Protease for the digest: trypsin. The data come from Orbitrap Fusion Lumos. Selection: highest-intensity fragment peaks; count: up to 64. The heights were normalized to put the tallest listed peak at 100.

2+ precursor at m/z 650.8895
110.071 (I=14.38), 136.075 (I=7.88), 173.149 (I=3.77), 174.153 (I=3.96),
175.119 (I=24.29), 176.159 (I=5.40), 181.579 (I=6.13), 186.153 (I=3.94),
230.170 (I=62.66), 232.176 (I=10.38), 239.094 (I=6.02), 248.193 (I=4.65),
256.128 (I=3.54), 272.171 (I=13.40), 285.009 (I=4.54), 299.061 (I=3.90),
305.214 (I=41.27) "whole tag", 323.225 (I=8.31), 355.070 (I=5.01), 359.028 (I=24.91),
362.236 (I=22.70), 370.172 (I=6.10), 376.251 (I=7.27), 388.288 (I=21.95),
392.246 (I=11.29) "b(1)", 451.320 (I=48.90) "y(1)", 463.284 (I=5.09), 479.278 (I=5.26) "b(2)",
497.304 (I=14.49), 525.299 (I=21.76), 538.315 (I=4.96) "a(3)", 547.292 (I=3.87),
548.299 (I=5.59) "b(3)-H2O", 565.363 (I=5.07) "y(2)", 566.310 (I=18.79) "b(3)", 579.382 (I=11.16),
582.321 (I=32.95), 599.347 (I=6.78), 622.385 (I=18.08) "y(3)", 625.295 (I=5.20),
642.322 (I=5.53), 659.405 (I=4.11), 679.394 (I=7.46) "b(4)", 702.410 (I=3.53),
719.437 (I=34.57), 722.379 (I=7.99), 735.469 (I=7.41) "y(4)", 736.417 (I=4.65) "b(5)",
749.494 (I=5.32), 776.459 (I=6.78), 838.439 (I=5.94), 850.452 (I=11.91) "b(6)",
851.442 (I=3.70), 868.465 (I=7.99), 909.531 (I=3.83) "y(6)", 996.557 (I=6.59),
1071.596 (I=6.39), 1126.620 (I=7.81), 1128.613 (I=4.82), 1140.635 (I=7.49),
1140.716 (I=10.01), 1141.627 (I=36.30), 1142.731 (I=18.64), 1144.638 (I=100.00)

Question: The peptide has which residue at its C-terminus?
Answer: Lysine (K).

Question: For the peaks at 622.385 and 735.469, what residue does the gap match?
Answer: The peaks are 113.084 apart, matching leucine or isoleucine (L/I) with residue mass 113.084.

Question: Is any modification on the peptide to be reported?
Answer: Affirmative: a TMTpro tag on the N-terminus and a TMTpro tag on K7.

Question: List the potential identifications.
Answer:
- (+304.21)-SSSLGNK(+304.21) (99%)

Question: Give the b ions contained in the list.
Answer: b1, b2, b3, b4, b5 and b6.